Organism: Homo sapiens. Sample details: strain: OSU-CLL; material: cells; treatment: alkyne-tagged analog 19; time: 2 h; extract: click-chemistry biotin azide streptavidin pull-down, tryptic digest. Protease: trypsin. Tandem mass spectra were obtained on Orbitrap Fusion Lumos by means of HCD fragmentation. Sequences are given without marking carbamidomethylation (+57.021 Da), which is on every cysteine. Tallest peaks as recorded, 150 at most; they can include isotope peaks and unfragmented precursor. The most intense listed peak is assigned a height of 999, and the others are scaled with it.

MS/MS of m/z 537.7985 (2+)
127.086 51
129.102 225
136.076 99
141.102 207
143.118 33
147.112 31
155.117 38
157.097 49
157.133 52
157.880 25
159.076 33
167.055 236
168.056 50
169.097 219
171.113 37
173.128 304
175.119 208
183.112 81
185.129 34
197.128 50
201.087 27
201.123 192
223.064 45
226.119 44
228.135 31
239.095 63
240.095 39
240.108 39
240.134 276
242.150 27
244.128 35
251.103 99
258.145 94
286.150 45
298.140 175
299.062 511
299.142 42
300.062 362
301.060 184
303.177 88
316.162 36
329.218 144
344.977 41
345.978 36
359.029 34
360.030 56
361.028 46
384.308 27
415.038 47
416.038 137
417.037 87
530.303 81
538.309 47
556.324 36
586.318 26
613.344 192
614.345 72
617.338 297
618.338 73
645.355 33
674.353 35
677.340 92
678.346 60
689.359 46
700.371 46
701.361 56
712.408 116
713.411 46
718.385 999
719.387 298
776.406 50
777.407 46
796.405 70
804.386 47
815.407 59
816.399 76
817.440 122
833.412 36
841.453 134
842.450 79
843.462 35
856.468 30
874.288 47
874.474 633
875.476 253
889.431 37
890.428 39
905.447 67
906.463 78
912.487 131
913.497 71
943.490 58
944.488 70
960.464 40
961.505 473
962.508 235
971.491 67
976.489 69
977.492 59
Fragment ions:
718.385  y6
874.474  y8
961.505  y9
173.128  a2
719.387  y6 isotope
617.338  y5
240.134  b3-H2O
875.476  y8 isotope
962.508  y9 isotope
129.102  GV-CO internal
175.119  y1
201.123  b2
258.145  b3
303.177  y2
530.303  y4
183.112  b2-H2O
618.338  y5 isotope
944.488  y9-NH3
943.490  y9-H2O
701.361  y6-NH3
157.097  GV internal
700.371  y6-H2O
286.150  y2-NH3
226.119  SGV-H2O internal
244.128  SGV internal
228.135  NI internal
856.468  y8-H2O
242.150  IQ internal
Plausible peptides:
- LSGVTSNIQR (very high)
Mods: none; Calculated mass: 1073.5829 Da; Precursor mass error: -0.4 ppm; Bond coverage: 8 of 9; Organism: Homo sapiens